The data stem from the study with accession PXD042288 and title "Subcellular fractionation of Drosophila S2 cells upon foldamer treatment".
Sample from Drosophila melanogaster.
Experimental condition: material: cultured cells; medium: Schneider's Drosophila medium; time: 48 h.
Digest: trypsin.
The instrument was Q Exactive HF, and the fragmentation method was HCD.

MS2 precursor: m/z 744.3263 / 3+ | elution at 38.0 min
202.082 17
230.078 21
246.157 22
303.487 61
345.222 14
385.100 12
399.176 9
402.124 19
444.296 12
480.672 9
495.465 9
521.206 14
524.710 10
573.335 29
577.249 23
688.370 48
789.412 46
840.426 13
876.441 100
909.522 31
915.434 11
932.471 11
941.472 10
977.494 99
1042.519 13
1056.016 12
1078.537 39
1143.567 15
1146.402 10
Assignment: NDGDFSTNSNTTTSTDEVVAR [high, 99%]
Protein match: 205 kDa microtubule-associated protein (Map205, P23226) | Location: 122-142 | Taxon: Drosophila melanogaster
Annotation: {"246.157": "y2", "345.222": "y3", "444.296": "y4", "573.335": "y5", "688.370": "y6", "789.412": "y7", "876.441": "y8", "977.494": "y9", "1078.537": "y10", "915.434": "y17++", "230.078": "b2", "402.124": "b4", "385.100": "b4-NH3", "202.082": "a2"}